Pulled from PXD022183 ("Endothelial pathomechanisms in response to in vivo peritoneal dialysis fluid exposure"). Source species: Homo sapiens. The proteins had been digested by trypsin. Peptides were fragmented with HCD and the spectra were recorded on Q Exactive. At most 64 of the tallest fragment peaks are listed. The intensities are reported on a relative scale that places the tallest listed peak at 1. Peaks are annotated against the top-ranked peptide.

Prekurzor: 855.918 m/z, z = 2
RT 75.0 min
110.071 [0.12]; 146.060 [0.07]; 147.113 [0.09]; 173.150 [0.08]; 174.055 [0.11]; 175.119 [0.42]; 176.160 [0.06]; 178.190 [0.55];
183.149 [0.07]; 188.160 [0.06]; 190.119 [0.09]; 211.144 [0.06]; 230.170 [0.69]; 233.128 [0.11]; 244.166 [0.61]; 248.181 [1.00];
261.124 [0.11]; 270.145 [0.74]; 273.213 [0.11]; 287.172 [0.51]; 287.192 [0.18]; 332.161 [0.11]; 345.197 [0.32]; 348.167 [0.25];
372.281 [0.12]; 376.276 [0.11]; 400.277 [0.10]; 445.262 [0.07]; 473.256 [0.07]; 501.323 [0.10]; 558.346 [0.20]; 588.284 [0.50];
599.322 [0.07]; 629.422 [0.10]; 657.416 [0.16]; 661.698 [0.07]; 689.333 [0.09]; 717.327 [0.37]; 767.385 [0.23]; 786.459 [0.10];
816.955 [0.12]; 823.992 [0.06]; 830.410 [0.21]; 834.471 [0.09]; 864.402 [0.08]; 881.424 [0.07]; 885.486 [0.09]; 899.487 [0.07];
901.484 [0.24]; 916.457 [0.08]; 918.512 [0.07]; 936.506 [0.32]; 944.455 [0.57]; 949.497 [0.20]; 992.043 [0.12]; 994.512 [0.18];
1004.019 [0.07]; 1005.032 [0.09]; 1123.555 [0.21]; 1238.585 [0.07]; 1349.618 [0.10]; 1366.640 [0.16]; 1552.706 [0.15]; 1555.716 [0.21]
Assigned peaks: 175.119 [y1 +R]; 767.385 [y6]; 881.424 [y7 +N]; 994.512 [y8 +L]; 1123.555 [y9 +E]; 1238.585 [y10 +D]; 1366.640 [y11 +Q]; 345.197 [b1 +(tmt)-D]; 473.256 [b2 +Q]; 588.284 [b3 +D]; 717.327 [b4 +E]; 830.410 [b5 +L]; 944.455 [b6 +N]; 348.167 [y2-NH3]; 864.402 [y7-NH3]; 1349.618 [y11-NH3]; 445.262 [a2]; 689.333 [a4]; 916.457 [a6]; 332.161 [int. PYA]; 230.170 [intact tag]
ID: (tmt)-DQDELNPYAAW(kyn)R [90%]
Chemical formula: C72[13C]4H112N19[15N]O25
Calculated mass: 1709.8212 Da
Matched intensity: 38%
Backbone bonds with an ion: 7 of 11
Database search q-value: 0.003
Species: Homo sapiens
Stretches of unproven order: P7-W11